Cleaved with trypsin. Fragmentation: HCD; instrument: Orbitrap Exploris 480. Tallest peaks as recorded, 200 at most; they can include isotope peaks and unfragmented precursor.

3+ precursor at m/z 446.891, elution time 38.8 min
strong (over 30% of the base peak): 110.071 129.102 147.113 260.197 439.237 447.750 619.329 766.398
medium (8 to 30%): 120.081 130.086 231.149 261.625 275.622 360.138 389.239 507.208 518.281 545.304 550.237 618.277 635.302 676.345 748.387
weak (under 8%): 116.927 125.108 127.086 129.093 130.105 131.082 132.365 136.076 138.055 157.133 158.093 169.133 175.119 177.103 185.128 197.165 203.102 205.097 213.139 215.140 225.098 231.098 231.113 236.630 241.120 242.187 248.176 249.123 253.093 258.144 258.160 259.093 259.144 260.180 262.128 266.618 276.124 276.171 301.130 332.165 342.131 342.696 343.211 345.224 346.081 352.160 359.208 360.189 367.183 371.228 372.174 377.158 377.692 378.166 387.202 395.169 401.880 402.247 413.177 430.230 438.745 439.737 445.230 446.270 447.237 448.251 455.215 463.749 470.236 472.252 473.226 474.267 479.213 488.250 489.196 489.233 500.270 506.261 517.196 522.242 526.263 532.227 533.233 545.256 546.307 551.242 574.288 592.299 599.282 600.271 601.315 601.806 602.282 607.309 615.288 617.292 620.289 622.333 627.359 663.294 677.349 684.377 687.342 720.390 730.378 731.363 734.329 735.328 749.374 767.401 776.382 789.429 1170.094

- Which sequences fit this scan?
  - HSTSHLMAEAVR [0.99]

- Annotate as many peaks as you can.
  imm. H (110.071), y1-NH3+ (158.093), y1+ (175.119), b2+ (225.098), b5-H2O++ (266.618), b5++ (275.622), b5++ M+1 (276.124), b6++ (332.165), y3+ (345.224), b4-H2O+ (395.169), b4+ (413.177), y8++ (463.749), y4+ (474.267), a5+ (522.242), b5-H2O+ (532.227), b5-H2O+ M+1 (533.233), y5+ (545.304), y5+ M+1 (546.307), b5+ (550.237), b5+ M+1 (551.242), y11-H2O++ (592.299), y6+ (676.345), y6+ M+1 (677.349), y7+ (789.429)
Likely also present: KFTEELK [z=2] - y1+ (147.113), y2+ (260.197), b2+ (276.171), y3+ (389.239), b4+ (506.261), y4+ (518.281), y5+ (619.329), b5+ (635.302), b6+ (748.387), y6+ (766.398)